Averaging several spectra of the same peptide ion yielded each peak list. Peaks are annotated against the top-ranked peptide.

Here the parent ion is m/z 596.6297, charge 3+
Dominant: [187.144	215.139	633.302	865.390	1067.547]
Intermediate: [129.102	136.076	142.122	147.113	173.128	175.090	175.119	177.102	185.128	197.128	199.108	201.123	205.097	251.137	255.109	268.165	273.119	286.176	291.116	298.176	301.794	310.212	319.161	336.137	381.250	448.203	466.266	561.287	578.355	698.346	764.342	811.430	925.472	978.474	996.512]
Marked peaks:
  129.102 y1-H2O
  147.113 y1
  177.102 a2
  205.097 b2
  273.119 int AGGS
  319.161 y3
  336.137 b3
  448.203 y4
  561.287 y5
  698.346 y6
  811.430 y7
  925.472 y8
  996.512 y9
  1067.547 y10
Candidate sequences: {"FGMAGGSIAANIHLEGDK": "99%"}
PTMs: none; Chemical formula: C77H122N22O25S; Theoretical neutral mass: 1786.8672 Da; Stretches of unproven order: F1-G2, A4-I8, G16-D17

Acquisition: Sample organism: Escherichia coli. Fragmentation = HCD.